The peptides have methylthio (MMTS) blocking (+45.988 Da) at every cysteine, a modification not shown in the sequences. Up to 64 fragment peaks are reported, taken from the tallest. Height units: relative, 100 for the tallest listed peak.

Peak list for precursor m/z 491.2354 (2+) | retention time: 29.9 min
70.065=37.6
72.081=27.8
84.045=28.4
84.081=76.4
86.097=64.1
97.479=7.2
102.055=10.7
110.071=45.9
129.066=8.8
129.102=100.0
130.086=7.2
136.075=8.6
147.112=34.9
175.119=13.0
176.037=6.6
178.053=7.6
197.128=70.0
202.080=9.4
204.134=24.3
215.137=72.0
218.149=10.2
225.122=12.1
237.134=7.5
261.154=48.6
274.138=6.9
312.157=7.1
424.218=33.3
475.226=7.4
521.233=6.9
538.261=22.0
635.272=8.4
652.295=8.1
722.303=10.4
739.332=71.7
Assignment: ELSNNYGGK, very strong
Modified residues: none; Chemical formula: C41H64N12O16; Theoretical neutral mass: 980.4563 Da; Error: -0.1 ppm; Share of listed intensity explained: 72%; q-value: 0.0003; From protein: Ribosomal lysine N-methyltransferase 1 (RKM1, Q08961); Protein's organism: Saccharomyces cerevisiae; Measured neutral mass: 980.456 Da; Order taken from the database: E1-L2
What each peak is: 84.045: E-H2O immonium, 84.081: K-NH3 immonium, 86.097: L/I immonium, 102.055: a1, 129.102: y1-H2O, 130.086: y1-NH3, 136.075: Y immonium, 147.112: y1, 202.080: int. SN, 204.134: y2, 215.137: a2, 225.122: b2-H2O, 261.154: y3, 312.157: b3-H2O, 424.218: y4, 521.233: y5-NH3, 538.261: y5, 635.272: y6-NH3, 652.295: y6, 722.303: y7-NH3, 739.332: y7

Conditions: The biological source of the sample is Saccharomyces cerevisiae. The sample: material: whole cell lysate, affinity pulldown eluate; medium: YPD; time: mid-exponential phase. Enzymatic digestion was performed using trypsin. The mass spectrometer was Q Exactive.